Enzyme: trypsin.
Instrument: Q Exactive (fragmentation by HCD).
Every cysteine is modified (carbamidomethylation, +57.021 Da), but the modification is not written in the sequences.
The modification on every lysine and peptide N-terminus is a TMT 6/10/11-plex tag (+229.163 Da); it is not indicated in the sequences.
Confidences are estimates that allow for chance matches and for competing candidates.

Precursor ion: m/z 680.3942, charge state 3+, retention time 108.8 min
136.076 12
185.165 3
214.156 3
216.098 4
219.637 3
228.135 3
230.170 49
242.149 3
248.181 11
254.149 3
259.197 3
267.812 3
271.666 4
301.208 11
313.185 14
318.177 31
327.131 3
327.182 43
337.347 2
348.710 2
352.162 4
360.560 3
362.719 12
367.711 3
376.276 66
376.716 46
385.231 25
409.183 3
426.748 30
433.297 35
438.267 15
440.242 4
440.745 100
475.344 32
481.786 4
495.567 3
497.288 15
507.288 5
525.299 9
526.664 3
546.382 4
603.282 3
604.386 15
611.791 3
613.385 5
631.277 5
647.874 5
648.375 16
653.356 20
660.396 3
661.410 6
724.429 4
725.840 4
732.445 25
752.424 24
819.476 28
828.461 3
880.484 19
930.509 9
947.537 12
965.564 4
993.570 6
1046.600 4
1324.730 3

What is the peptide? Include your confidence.
AHSQVQLVQSGAEVK
Match confidence: 0.99

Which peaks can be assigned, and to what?
376.28: y1, 475.34: y2, 604.39: y3, 732.45: y5, 819.48: y6, 947.54: y7, 1046.60: y8, 301.21: b1, 438.27: b2, 219.64: b2++, 525.30: b3, 653.36: b4, 327.18: b4++, 752.42: b5, 376.72: b5++, 880.48: b6, 440.75: b6++, 993.57: b7, 497.29: b7++, 930.51: y7-NH3, 507.29: b3-H2O, 254.15: b3-H2O++, 318.18: b4-H2O++, 367.71: b5-H2O++, 724.43: a5, 214.16: int QL-CO, 216.10: int SQ, 228.14: int QV, 242.15: int QL, 230.17: cleaved tag

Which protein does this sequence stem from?
Immunoglobulin heavy variable 1-2 (IGHV1-2, P23083), residues 17 to 31; the same sequence is also encoded elsewhere (other genes: 4).

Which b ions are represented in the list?
b1, b2, b3, b4, b5, b6 and b7.